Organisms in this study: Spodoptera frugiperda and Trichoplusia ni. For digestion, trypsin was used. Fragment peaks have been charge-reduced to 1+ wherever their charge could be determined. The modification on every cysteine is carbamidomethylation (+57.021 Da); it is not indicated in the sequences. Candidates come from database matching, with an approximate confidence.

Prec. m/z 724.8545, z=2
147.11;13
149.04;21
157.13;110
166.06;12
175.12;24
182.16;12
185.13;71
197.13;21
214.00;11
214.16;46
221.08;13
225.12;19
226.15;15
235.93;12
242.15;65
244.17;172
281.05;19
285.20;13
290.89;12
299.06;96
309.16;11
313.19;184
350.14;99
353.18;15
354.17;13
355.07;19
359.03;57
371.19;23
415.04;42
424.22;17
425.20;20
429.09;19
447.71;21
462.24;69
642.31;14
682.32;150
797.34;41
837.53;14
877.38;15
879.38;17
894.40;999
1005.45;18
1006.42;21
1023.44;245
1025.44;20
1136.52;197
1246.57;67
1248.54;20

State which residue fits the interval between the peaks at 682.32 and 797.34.
Spacing 115.02 -> aspartate (D), residue mass 115.03.

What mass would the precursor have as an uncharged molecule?
The neutral mass is 1447.694 Da, from (m/z − 1.00728) × 2.

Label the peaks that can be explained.
a2 157.13, y1 175.12, b2 185.13, internal LQ-CO 214.16, internal LQ 242.15, a3 285.20, b3 313.19, internal QLE-H2O 353.18, internal QLE 371.19, y7^2 447.71, y5 682.32, y6 797.34, y7 894.40, y8-NH3 1006.42, y8 1023.44, y9 1136.52, y10-H2O 1246.57

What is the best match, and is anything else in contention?
- ALQLEPDNETYR (99%)

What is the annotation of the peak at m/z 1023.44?
At m/z 1023.44: y8, corresponding to the last 8 residues (EPDNETYR), charge 1+.